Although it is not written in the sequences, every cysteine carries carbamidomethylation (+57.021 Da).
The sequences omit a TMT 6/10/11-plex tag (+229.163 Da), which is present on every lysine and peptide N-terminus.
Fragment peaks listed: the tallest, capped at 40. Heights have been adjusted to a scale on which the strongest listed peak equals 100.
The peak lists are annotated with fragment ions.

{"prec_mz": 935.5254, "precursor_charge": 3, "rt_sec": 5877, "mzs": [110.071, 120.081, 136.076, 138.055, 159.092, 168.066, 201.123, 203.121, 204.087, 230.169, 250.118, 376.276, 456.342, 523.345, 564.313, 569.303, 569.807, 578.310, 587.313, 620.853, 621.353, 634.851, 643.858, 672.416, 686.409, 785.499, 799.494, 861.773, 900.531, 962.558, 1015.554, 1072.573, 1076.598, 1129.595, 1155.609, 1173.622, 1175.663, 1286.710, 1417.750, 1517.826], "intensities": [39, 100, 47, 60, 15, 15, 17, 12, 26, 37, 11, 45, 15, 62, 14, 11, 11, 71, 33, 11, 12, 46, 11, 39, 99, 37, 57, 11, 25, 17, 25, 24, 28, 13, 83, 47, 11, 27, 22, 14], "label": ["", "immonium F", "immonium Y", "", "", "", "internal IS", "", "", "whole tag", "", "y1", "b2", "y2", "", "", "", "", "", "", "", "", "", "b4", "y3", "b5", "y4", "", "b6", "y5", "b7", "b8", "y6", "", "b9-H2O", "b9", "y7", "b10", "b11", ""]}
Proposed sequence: LISELDDGTLMVLVNYIYFK (secure, 99%)
Formula: C126[13C]8H212N24[15N]2O36S
Monoisotopic mass: 2803.5487 Da
Explained intensity: 66%
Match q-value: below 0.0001
Protein match: Serine (or cysteine) peptidase inhibitor, clade A, member 3K (Serpina3k, A0A0R4J0I1)

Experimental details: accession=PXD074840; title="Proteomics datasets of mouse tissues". The sample was sourced from Mus musculus. Recorded for this sample: strain: C57BL/6N; sex: male and female mixed in TMT set. Digested with trypsin. Acquisition: HCD on Orbitrap Exploris 240.